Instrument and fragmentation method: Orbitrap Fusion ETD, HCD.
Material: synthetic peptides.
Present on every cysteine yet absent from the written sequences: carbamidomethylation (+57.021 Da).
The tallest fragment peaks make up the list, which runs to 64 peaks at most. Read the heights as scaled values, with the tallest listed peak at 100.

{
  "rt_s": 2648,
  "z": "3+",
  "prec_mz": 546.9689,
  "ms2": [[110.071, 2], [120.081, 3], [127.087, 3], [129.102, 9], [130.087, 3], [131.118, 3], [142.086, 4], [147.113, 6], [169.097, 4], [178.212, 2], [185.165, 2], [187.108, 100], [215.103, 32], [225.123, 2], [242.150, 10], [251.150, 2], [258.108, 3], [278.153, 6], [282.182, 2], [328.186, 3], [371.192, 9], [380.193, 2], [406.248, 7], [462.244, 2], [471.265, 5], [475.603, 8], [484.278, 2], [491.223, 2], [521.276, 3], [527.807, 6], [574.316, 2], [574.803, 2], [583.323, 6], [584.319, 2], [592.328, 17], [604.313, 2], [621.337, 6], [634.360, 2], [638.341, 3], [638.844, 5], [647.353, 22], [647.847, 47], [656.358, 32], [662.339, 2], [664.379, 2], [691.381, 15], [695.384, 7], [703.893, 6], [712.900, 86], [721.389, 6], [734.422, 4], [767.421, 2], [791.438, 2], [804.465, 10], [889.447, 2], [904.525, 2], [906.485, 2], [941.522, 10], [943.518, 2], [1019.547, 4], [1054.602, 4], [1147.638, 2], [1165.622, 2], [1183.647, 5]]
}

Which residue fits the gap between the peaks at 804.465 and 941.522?
Delta = 137.057; match: histidine (H) (residue mass 137.059).

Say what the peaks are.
{"147.113": "y1 +K", "278.153": "y2 +M", "406.248": "y3 +K", "521.276": "y4 +D", "634.360": "y5 +L", "691.381": "y6 +G", "804.465": "y7 +L", "941.522": "y8 +H", "471.265": "y8 2+", "1054.602": "y9 +L", "527.807": "y9 2+", "1183.647": "y10 +E", "592.328": "y10 2+", "656.358": "y11 2+ +Q", "712.900": "y12 2+ +I", "475.603": "y12 3+", "215.103": "b2 +DV", "328.186": "b3 +I", "129.102": "y1-H2O", "130.087": "y1-NH3", "583.323": "y10-H2O 2+", "647.353": "y11-H2O 2+", "647.847": "y11-NH3 2+", "703.893": "y12-H2O 2+", "187.108": "a2", "242.150": "internal-IQ", "251.150": "internal-LH", "258.108": "internal-QE", "371.192": "internal-IQE", "380.193": "internal-ELH", "484.278": "internal-IQEL", "110.071": "Imm-H"}

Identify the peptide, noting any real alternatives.
DVIQELHLGLDKMK (0.99)